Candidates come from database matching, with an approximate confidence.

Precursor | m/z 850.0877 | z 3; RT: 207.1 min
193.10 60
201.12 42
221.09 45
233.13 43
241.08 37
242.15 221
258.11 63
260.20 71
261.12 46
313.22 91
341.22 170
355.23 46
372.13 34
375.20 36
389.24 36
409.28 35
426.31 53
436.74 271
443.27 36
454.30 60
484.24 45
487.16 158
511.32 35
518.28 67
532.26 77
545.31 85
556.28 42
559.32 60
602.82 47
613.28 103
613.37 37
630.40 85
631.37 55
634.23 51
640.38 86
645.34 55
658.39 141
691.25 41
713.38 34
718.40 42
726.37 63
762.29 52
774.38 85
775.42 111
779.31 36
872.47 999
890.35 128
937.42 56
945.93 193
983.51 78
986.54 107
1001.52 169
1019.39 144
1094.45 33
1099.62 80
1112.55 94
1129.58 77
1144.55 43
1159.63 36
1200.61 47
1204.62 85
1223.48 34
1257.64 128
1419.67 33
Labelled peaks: y(2)+ at 260.20; y(3)+ at 389.24; y(4)+ at 518.28; y(5)+ at 631.37; y(6)+ at 718.40; y(7)+ at 775.42; y(8)+ at 872.47; y(8)++ at 436.74; y(9)+ at 1001.52; y(10)+ at 1129.58; y(11)+ at 1200.61; y(12)+ at 1257.64; y(17)++ at 945.93; b(3)+ at 242.15; b(4)+ at 341.22; b(5)+ at 454.30; b(6)+ at 511.32; b(7)+ at 658.39; b(11)+ at 1144.55; b(14)+ at 1419.67; y(9)-H2O+ at 983.51; y(10)-NH3+ at 1112.55; y(17)-NH3++ at 937.42; b(7)-H2O+ at 640.38; a(4)+ at 313.22; a(5)+ at 426.31; a(7)+ at 630.40; internal SL at 201.12; internal PC(+57.02)N at 372.13; internal PGSLE at 484.24; internal PC(+57.02)ND at 487.16; internal PGSLEE at 613.28; internal PC(+57.02)NDF at 634.23; internal PC(+57.02)NDFG at 691.25
Putative peptide: GLAVLGFPC(+57.02)NDFGAQEPGSLEEIK (confidence 0.99)
Mods: carbamidomethylation on C9
Molecular formula: C113H174N28O37S
Precursor mass error: +3.8 ppm
Matched intensity: 69%
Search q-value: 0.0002
Neutral mass: 2547.241 Da
Stretches of unproven order: G1-A3, P8-D11, I23-K24
Probably mixed in: AAAADSLLLVELPMER (2+), giving y(4)+ at 532.26; y(5)+ at 645.34; b(8)+ at 713.38; y(6)+ at 774.38; y(8)+ at 986.54; y(9)+ at 1099.62

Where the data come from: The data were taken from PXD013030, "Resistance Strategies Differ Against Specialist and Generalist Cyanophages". Proteins were digested with trypsin. Acquired on Q Exactive with HCD.